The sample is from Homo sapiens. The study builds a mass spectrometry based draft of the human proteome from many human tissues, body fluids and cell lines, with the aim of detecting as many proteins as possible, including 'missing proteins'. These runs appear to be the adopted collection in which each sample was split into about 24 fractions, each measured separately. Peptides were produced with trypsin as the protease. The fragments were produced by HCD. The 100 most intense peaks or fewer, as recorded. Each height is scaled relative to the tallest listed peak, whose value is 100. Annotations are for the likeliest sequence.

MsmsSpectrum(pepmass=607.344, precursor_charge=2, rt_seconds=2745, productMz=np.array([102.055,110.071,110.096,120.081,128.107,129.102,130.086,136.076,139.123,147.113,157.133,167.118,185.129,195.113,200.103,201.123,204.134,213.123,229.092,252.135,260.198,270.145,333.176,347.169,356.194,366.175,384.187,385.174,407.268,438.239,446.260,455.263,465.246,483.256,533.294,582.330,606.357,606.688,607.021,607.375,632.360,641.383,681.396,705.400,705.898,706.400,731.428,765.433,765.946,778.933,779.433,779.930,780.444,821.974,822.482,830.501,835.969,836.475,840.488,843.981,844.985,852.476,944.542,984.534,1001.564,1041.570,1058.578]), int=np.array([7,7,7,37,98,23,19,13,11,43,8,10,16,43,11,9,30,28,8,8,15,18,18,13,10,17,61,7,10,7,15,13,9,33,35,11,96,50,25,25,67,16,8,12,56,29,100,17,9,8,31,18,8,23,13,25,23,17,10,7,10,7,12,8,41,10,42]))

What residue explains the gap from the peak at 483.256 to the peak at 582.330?
The observed gap, 99.074, agrees with the residue mass of valine (V), 99.068.

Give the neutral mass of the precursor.
Using (m/z − 1.00728) × 2, the mass is 1212.673 Da.

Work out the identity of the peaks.
147.113	y1
204.134	y2
333.176	y3
446.260	y4
533.294	y5
632.360	y6
731.428	y7
830.501	y8
944.542	y9
1001.564	y10
1058.578	y11
213.123	b2
270.145	b3
384.187	b4
483.256	b5
582.330	b6
681.396	b7
129.102	y1-H2O
130.086	y1-NH3
984.534	y10-NH3
195.113	b2-H2O
252.135	b3-H2O
366.175	b4-H2O
465.246	b5-H2O
128.107	a1
185.129	a2
356.194	a4
455.263	a5
201.123	internal SL
229.092	internal GGN
102.055	imm. E

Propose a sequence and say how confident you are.
[+42.0106]-LGGNVVVSLEGK (confidence 0.99)